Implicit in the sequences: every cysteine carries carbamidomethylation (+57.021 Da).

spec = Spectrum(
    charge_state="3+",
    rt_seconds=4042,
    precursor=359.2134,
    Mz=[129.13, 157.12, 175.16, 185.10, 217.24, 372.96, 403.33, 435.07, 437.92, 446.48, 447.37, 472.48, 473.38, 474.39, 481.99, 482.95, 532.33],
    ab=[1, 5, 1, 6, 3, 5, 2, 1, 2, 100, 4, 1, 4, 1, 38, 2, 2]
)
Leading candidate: LAFVNKLDR, 0.99
PTMs: none
Molecular formula: C49H82N14O13
Theoretical neutral mass: 1074.6186 Da
Precursor error: -0.2 ppm
Bond coverage: 3 of 8
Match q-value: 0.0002
Protein: Elongation factor G 2 (fusA2, Q6MP77)
Position in protein: 134-142
Protein's organism: Bdellovibrio bacteriovorus
Order taken from the database: V4-R9
Interpreted peaks: 185.10 -> b2, 372.96 -> y6^2+, 446.48 -> y7^2+, 481.99 -> y8^2+

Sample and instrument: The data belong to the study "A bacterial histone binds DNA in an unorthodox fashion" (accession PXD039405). Recorded for this sample: organism: Bdellovibrio bacteriovorus; material: cells; extract: sucrose gradient top fraction (soluble cytosolic proteins); method: LTQ Orbitrap Velos, CID, 120 min stepped gradient. Peptides were generated by digestion with trypsin. The technique used to fragment the peptides was CID. Fragment m/z values are accurate only to about 0.5.